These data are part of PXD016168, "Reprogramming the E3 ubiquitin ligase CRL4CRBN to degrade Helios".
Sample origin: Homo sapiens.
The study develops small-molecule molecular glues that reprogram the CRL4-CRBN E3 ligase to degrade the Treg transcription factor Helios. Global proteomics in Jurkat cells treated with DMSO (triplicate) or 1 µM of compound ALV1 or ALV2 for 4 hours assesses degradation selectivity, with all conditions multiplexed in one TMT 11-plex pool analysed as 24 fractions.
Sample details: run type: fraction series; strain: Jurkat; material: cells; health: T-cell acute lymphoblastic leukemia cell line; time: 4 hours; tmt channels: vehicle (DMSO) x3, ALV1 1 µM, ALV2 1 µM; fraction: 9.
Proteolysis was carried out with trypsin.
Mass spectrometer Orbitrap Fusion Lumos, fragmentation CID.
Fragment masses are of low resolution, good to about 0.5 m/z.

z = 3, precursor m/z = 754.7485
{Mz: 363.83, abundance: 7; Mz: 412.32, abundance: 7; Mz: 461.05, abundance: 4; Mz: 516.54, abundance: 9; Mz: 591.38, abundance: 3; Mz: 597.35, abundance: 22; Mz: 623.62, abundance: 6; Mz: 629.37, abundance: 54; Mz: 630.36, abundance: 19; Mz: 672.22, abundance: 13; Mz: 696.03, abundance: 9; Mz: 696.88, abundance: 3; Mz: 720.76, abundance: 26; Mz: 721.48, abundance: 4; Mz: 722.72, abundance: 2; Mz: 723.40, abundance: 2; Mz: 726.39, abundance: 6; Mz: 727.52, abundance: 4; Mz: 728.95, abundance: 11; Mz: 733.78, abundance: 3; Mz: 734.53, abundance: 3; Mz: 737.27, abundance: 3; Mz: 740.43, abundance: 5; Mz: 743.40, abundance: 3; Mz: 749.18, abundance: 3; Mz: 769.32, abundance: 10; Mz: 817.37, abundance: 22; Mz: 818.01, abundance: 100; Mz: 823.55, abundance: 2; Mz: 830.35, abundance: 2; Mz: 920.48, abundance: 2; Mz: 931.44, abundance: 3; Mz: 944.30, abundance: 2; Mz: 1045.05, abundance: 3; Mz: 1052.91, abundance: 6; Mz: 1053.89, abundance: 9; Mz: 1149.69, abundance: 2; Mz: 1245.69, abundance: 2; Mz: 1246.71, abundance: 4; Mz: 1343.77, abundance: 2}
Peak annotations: b(10)-H2O²⁺ = 597.35, y(13)²⁺ = 623.62, b(4) = 629.37, b(4) M+1 = 630.36, y(14)²⁺ = 672.22, y(15)²⁺ = 720.76, b(5) = 726.39, y(16)²⁺ = 769.32, b(6) = 823.55, b(7) = 920.48, y(13) = 1245.69
Best candidate: (+229.16)-C(+57.02)APAPPPPPPPPTSGPIGGLR
Est. probability: 90%
Next best: none found
Formula: C100[13C]4H165N26[15N]O27S
Precursor error: +1.9 ppm
Cleavages seen: 5 of 20
Source protein: Nucleosome-remodeling factor subunit BPTF (BPTF, Q12830)
Residues: 20-40
Organism: Homo sapiens
Observed mass: 2261.224 Da